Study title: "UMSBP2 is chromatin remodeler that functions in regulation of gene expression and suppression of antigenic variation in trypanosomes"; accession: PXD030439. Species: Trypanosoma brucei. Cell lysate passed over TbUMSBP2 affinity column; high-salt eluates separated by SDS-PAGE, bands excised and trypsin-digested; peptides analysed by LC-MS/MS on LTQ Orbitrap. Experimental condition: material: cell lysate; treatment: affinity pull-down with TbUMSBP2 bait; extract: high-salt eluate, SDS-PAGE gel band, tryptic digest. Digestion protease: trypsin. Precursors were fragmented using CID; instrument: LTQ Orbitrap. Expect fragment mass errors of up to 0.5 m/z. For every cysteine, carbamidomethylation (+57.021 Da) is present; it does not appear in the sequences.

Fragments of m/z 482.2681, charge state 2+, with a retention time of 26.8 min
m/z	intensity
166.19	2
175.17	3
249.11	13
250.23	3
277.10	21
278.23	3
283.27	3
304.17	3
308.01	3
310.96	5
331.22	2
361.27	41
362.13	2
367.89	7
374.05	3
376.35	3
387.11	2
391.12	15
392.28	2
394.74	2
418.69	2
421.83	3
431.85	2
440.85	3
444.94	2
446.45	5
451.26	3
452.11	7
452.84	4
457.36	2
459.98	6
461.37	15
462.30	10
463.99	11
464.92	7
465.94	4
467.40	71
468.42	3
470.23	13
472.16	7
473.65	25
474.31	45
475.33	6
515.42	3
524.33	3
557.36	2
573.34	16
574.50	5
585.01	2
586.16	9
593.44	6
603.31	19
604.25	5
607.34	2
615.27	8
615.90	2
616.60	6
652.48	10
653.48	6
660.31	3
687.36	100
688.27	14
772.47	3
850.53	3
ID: IYNVLGER
P(correct): 99%
Alternative assignments: -
PTMs: none; Calculated mass: 962.5185 Da; Error: +3.2 ppm; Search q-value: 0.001; From protein: Importin beta-1 subunit, putative (Tb10.70.4720, Q38BV5); Position in protein: 545-552; Organism: Trypanosoma brucei; Neutral mass: 962.522 Da; Order taken from the database: I1-Y2
Fragment matches: 175.17: y1, 249.11: a2, 277.10: b2, 304.17: y2, 361.27: y3, 362.13: y3 iso1, 374.05: b3-NH3, 391.12: b3, 392.28: b3 iso1, 472.16: b4-H2O, 474.31: y4, 475.33: y4 iso1, 573.34: y5, 574.50: y5 iso1, 603.31: b5, 604.25: b5 iso1, 660.31: b6, 687.36: y6, 688.27: y6 iso1